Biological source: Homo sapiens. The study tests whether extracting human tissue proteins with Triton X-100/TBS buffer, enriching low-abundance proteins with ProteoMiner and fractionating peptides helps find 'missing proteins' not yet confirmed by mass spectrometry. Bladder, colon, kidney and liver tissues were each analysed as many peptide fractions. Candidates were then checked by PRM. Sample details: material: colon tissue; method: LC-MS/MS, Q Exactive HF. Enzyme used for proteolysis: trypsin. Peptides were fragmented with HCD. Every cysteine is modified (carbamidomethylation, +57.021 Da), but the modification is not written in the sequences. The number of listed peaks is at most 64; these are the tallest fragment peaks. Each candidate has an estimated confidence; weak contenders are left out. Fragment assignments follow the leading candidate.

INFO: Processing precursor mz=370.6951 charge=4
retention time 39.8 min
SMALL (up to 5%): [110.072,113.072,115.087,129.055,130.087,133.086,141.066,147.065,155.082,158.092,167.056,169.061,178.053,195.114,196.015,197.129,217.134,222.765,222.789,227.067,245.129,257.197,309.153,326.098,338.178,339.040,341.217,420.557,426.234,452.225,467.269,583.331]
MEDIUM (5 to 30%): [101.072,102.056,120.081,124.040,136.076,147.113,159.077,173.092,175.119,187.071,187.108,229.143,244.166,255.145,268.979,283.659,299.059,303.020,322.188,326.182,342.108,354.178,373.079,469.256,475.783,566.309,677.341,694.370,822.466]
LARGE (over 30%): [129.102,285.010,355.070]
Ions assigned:
101.072 imm Q
102.056 imm E
120.081 imm F
158.092 y1-NH3
159.077 a2
169.061 b2-H2O
175.119 y1
187.071 b2
283.659 y4++
322.188 y2
452.225 y3-NH3
467.269 y7-NH3++
469.256 y3
475.783 y7++
566.309 y4
677.341 y5-NH3
694.370 y5
822.466 y6
Leading candidate: DAEDVKKQPFFR (99%)
Formula: C67H102N18O20
Calculated monoisotopic mass: 1478.7518 Da
Intensity explained: 29%
From protein: Serine/threonine-protein kinase N1 (PKN1, Q16512)
Protein's organism: Homo sapiens
Order taken from the database: D1-A2, E3-V5